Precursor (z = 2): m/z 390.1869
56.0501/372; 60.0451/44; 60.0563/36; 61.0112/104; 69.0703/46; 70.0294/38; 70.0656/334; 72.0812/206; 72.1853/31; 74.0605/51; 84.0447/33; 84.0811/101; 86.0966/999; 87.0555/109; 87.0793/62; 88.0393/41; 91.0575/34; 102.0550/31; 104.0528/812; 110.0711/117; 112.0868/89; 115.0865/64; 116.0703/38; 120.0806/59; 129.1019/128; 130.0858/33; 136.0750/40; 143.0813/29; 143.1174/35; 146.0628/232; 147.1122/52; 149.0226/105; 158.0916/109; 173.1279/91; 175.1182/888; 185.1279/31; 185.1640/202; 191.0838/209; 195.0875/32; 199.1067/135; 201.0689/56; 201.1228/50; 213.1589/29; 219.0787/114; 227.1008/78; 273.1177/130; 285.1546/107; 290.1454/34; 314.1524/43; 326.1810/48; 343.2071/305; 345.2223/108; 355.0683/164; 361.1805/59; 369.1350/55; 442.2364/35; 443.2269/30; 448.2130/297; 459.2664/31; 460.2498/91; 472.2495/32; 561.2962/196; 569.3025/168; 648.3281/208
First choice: MSLSADR (confident)
Modified residues: none
Theoretical neutral mass: 778.3643 Da
Mass error: -6.5 ppm
Share of listed intensity explained: 52%
Taxon: Nitrospira moscoviensis
Explained peaks: 175.1182 = y(1) +R | 290.1454 = y(2) +D | 361.1805 = y(3) +A | 448.2130 = y(4) +S | 561.2962 = y(5) +L | 648.3281 = y(6) +S | 219.0787 = b(2) +MS | 158.0916 = y(1)-NH3 | 273.1177 = y(2)-NH3 | 201.0689 = b(2)-H2O | 314.1524 = b(3)-H2O | 191.0838 = a(2) | 173.1279 = internal SL-CO | 201.1228 = internal SL | 60.0451 = imm. S | 86.0966 = imm. L/I | 88.0393 = imm. D | 104.0528 = imm. M | 112.0868 = imm. R-NH3

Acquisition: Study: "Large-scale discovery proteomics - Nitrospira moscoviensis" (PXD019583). Species of origin: Nitrospira moscoviensis. The peptides result from digestion with trypsin. The instrument was Q Exactive.